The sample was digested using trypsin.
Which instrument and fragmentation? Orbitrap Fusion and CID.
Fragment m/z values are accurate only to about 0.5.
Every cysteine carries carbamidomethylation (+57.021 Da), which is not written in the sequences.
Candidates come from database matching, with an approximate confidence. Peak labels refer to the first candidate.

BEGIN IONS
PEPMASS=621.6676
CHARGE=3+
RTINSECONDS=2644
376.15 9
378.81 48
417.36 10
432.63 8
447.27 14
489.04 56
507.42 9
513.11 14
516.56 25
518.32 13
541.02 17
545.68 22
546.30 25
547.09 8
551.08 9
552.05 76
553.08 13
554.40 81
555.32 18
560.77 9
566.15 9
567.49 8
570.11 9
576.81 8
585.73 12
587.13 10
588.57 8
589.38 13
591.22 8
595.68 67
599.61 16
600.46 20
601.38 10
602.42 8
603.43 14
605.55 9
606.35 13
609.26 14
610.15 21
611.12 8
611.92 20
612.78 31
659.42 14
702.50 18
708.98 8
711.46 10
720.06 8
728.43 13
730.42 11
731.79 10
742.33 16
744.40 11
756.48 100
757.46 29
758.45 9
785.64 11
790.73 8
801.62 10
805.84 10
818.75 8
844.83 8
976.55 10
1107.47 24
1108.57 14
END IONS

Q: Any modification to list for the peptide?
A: No reportable modification.

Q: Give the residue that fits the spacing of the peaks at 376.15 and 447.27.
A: Subtraction gives 71.12, which matches the residue mass of alanine (A) (71.04).

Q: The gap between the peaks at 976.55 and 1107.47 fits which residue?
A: Gap 130.92: methionine (M), residue mass 131.04.

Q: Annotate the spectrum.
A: {"376.15": "y3", "378.81": "y7^2", "432.63": "b9^2", "447.27": "y4", "489.04": "b10^2", "546.30": "y5", "554.40": "b11^2", "659.42": "y6", "708.98": "b14^2", "744.40": "b15^2", "756.48": "y7", "757.46": "y7+i", "818.75": "y16^2", "844.83": "b17^2", "976.55": "b10", "1107.47": "b11", "1108.57": "b11+i"}

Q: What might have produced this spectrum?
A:
- VQQGHAGANLMPLVASNR - 99%

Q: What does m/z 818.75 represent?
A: mz=818.75; ion=y16^2; description=the last 16 residues (QGHAGANLMPLVASNR), charge 2+

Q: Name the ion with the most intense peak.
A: The ion observed at m/z 756.48 is y7. It represents the last 7 residues (PLVASNR), charge 1+.

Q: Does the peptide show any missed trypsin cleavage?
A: None present.

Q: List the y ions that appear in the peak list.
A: y3, y4, y5, y6, y7 and y16.